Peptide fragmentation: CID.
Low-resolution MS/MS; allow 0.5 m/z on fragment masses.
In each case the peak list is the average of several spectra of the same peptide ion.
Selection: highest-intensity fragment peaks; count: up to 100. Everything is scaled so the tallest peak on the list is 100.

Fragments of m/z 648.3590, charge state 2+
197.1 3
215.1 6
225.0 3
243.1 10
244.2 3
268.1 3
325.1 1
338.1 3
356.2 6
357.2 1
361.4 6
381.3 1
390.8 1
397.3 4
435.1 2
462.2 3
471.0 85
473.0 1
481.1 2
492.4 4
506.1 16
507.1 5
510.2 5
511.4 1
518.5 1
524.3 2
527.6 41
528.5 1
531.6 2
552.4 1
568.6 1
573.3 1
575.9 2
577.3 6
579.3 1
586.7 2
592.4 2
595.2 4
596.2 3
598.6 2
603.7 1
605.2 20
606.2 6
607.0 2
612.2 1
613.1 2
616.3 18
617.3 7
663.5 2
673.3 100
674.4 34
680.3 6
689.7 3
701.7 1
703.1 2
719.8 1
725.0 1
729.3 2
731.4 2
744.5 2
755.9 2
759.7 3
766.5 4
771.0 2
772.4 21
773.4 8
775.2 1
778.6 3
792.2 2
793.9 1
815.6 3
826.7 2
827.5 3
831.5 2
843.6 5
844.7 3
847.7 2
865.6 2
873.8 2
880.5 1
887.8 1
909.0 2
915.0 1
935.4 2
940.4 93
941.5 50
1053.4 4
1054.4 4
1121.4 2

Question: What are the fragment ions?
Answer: {"y3": 462.2, "y5": 616.3, "y6": 673.3, "y7": 772.4, "y9": 940.4, "y9^2": 471.0, "y10^2": 527.6, "b2": 243.1, "b3": 356.2, "b7": 680.3, "b10": 935.4, "b2-H2O": 225.0, "b3-H2O": 338.1, "b5-H2O": 506.1, "b6-H2O": 605.2, "a2": 215.1, "b3+i": 357.2, "b5-H2O+i": 507.1, "b6-H2O+i": 606.2, "y5+i": 617.3, "y6+i": 674.4, "y7+i": 773.4, "y9+i": 941.5}

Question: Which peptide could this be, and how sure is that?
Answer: EILPAVGPGTWR
Confidence in the match: 99%
Not ruled out: nothing close

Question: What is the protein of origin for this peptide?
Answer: Xylulose kinase (xks1, Q9C0U6), residues 386 to 397.

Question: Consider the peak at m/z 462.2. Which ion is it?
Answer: Peak m/z 462.2 -> y3: the last 3 residues (TWR), charge 1+.

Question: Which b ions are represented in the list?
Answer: b2, b3, b7 and b10.

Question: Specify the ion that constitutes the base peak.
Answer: Assignment for m/z 673.3: y6, i.e. the last 6 residues (GPGTWR), charge 1+.